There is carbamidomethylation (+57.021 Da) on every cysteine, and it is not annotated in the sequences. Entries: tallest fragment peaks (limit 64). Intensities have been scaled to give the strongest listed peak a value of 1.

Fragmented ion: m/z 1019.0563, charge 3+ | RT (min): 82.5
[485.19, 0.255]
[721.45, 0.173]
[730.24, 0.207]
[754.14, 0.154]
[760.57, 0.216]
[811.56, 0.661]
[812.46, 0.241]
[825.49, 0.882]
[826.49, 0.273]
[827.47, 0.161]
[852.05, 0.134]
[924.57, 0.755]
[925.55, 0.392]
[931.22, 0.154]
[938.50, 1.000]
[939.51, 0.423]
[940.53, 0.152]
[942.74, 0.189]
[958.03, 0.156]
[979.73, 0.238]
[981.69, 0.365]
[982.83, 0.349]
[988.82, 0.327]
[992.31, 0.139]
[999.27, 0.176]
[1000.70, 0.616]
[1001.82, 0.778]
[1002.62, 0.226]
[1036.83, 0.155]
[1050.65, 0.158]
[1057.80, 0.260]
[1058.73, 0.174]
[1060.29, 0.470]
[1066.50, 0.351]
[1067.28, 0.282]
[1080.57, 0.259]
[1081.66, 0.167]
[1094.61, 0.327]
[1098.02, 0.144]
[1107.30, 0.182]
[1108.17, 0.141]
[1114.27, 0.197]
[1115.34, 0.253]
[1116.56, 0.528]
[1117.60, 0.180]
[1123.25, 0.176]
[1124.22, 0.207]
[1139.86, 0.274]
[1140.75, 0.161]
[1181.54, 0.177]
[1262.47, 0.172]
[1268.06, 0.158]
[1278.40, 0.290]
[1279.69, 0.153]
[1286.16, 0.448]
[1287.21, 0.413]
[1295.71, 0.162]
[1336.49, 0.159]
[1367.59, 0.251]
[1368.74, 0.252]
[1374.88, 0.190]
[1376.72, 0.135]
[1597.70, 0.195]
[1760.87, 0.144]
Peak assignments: nothing assigned
Putative peptide: no confident match
Neutral mass: 3054.147 Da

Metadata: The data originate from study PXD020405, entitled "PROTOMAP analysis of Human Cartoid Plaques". The sample material stems from Homo sapiens. The sample was digested using trypsin. Precursor fragmentation: CID. MS2 resolution: low (0.5 m/z tolerance).